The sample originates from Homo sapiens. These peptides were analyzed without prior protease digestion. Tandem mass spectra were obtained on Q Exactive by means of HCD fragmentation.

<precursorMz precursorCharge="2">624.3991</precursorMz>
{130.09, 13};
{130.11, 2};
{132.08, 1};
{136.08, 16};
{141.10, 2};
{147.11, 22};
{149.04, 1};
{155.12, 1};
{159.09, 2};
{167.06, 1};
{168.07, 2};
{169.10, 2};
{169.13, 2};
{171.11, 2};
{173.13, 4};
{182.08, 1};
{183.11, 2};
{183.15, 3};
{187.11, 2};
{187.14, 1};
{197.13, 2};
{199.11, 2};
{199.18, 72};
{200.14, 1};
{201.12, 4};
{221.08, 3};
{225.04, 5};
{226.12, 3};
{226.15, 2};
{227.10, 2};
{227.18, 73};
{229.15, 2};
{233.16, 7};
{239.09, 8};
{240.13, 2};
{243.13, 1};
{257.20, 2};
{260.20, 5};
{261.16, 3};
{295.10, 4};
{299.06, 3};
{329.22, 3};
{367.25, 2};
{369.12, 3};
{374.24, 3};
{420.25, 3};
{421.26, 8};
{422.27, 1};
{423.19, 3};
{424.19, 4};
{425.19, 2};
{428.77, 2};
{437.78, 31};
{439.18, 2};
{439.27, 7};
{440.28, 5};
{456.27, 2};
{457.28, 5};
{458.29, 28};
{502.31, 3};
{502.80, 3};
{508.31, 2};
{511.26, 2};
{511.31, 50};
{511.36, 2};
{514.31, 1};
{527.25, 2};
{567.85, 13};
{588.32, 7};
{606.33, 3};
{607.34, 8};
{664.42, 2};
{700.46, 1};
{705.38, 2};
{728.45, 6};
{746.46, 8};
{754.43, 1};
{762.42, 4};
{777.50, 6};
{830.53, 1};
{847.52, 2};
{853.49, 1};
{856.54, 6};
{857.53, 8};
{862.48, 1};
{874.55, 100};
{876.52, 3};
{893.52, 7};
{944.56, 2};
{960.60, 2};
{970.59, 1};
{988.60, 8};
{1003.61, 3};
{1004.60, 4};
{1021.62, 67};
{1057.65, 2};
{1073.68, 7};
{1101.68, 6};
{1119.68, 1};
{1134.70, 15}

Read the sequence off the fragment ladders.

The precursor m/z of 624.3991 at charge 2+ translates to a neutral mass of 1246.784 Da.

With water plus a proton (19.018) as the starting point, the y ladder from the C-terminus reads:
y1 147.11: +128.09 = K
y2 260.20: +113.09 = L/I
y4 508.31: +248.11 = a gap (could be F + T, in either order)
y5 664.42: +156.11 = R
y6 777.50: +113.08 = L/I
y7 874.55: +97.05 = P
y8 1021.62: +147.07 = F
y9 1134.70: +113.08 = L/I
Mass difference, last y ion to MH+: 113.09 = L/I

From a start of one proton (1.007), the b ions read from the N-terminal end:
b2 227.18: +226.17 = a gap consistent with L/I + L/I
b3 374.24: +147.06 = F
b? 988.60: +614.36 = residues left unassigned
b? 1101.68: +113.08 = L/I
Delta mass, final b ion to full peptide (MH+ minus water): 128.10 = K

What the steps support is LLFPLR[248.11]LK; they leave the rest open. L = Leu or Ile.

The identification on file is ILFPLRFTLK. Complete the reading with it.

FT weighs 248.116, for the gap of 248.11.
Calculated mass 1246.780 Da; observed 1246.784 Da.

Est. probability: 99%
What each peak is:
mz,ion
130.09,y_1-NH3
147.11,y_1
199.18,a_2
227.18,b_2
233.16,int LF-CO
260.20,y_2
261.16,int LF
367.25,int PLR
374.24,b_3
428.77,y_7-H2O++
437.78,y_7++
502.31,y_8-H2O++
502.80,y_8-NH3++
508.31,y_4
511.31,y_8++
514.31,int FPLR
567.85,y_9++
664.42,y_5
728.45,int PLRFTL
777.50,y_6
856.54,y_7-H2O
857.53,y_7-NH3
874.55,y_7
960.60,a_8
970.59,b_8-H2O
988.60,b_8
1003.61,y_8-H2O
1004.60,y_8-NH3
1021.62,y_8
1073.68,a_9
1101.68,b_9
1134.70,y_9